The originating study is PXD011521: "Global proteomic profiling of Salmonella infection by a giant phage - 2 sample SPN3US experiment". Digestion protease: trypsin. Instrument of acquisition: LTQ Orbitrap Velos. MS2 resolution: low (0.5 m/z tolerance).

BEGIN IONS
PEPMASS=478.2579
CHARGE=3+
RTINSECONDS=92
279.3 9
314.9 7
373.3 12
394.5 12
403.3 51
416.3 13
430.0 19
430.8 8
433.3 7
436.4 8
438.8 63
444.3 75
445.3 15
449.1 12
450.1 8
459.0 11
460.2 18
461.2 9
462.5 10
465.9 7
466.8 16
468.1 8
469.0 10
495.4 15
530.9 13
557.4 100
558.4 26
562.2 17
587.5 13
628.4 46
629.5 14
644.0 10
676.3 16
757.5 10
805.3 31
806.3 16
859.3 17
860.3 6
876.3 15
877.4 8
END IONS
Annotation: 373.3 y3, 444.3 y4, 557.4 y5, 279.3 y5 2+, 628.4 y6, 314.9 y6 2+, 757.5 y7, 436.4 y8 2+, 449.1 b3, 562.2 b4, 676.3 b5, 805.3 b6, 403.3 b6 2+, 876.3 b7, 438.8 b7 2+, 495.4 b8 2+, 530.9 b9 2+, 587.5 b10 2+, 644.0 b11 2+, 445.3 y4 isotope, 558.4 y5 isotope, 629.5 y6 isotope, 806.3 b6 isotope, 877.4 b7 isotope
Proposed sequence: (ac)-QYDINEAIALLK
Certainty: highly likely, 90%
PTMs: acetylation on the N-terminus
Chemical formula: C65H105N15O21
Calculated mass: 1431.7609 Da
Error: -6.3 ppm
Bond coverage: 9 of 11